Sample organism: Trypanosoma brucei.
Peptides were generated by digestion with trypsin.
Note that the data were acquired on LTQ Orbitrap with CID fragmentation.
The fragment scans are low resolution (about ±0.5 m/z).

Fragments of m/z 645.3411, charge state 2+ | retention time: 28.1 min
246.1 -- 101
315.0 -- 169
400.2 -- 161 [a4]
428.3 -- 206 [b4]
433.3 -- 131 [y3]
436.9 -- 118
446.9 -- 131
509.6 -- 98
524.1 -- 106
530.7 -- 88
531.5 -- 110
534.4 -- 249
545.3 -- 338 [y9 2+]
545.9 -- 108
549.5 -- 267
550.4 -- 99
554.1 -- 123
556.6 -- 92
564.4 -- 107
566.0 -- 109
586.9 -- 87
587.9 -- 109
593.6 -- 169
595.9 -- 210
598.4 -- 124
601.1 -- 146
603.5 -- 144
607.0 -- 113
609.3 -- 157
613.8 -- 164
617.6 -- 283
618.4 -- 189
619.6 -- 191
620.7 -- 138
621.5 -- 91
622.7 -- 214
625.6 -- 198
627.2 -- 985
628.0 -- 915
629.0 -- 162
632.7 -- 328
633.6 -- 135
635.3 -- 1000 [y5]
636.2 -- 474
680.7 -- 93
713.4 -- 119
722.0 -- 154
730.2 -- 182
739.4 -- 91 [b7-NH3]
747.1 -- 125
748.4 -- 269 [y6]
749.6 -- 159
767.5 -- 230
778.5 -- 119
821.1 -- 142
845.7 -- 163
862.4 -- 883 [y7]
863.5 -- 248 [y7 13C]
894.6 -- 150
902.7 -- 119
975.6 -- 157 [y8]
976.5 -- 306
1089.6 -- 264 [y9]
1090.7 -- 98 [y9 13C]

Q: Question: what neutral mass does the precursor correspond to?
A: The neutral mass is 1288.668 Da, from (m/z − 1.00728) × 2.

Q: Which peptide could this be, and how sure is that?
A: SLNINLTTEER
Assignment confidence: confident

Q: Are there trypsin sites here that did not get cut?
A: No, none.